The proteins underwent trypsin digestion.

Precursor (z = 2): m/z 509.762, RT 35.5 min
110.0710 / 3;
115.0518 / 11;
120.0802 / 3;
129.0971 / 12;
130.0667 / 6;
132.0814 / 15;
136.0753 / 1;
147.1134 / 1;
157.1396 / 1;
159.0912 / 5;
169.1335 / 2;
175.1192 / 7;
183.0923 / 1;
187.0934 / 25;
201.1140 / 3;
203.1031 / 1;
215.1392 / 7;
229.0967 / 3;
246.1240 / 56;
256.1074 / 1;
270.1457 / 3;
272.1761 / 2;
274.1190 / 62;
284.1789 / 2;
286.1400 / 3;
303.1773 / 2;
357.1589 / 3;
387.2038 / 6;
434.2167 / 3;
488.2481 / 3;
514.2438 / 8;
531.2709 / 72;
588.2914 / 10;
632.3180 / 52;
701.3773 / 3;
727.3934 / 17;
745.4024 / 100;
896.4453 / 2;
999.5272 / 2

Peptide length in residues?
A total of 9 residues.

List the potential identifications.
SWLTPMGAR
Reliability: 99%
Also possible: nothing close

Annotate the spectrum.
y1 +R 175.1192, y3 +GA 303.1773, y4 +M 434.2167, y5 +P 531.2709, y6 +T 632.3180, y7 +L 745.4024, b2 +SW 274.1190, b3 +L 387.2038, b4 +T 488.2481, y5-NH3 514.2438, y7-H2O 727.3934, b2-H2O 256.1074, a2 246.1240, int(LT) 215.1392, int(PMGA) 357.1589, imm(W) 159.0912

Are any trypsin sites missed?
Missed cleavages: none.

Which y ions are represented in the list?
y1, y3, y4, y5, y6 and y7.

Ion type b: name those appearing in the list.
b2, b3 and b4.